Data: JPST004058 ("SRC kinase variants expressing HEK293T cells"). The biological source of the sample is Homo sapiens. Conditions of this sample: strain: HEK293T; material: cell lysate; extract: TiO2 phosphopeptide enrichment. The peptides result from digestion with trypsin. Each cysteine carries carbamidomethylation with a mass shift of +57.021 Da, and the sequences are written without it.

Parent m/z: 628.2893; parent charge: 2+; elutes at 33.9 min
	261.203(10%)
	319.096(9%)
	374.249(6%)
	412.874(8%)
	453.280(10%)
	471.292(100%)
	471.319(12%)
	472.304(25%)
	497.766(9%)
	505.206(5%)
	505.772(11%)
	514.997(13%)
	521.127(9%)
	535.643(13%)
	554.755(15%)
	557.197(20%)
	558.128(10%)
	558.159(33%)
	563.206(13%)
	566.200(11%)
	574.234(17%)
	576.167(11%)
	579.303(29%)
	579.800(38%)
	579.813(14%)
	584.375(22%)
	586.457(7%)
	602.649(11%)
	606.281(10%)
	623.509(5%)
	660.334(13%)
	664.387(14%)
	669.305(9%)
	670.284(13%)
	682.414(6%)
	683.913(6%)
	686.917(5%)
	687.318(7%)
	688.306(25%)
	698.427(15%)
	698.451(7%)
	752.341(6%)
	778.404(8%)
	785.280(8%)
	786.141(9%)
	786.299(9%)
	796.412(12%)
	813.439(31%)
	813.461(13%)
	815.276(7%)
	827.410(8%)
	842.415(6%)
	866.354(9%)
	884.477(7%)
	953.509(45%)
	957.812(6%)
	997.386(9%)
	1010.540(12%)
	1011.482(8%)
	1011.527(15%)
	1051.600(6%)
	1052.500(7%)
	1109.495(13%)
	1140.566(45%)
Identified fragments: {"453.28": "y4-H2O", "471.29": "y4", "505.77": "y10-H3PO4 2+", "554.76": "y10 2+", "558.16": "b5", "574.23": "b6-H3PO4", "579.30": "precursor-H3PO4 2+", "579.80": "precursor-H3PO4 2+ 13C", "584.38": "y5", "687.32": "b7-H3PO4", "698.43": "y6", "785.28": "b7", "796.41": "y7-NH3", "813.44": "y7", "884.48": "y8", "953.51": "y9-H3PO4", "1010.54": "y10-H3PO4", "1011.48": "b10-H3PO4"}
Leading candidate: FGS[Phospho]ADNIPNLK (99%)
Mods: phosphorylation on S3 | Molecular formula: C52H83N14O20P | Monoisotopic mass: 1254.5646 Da | Mass error: -0.4 ppm | Bond coverage: 6 of 10 | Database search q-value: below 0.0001 | Protein's organism: Homo sapiens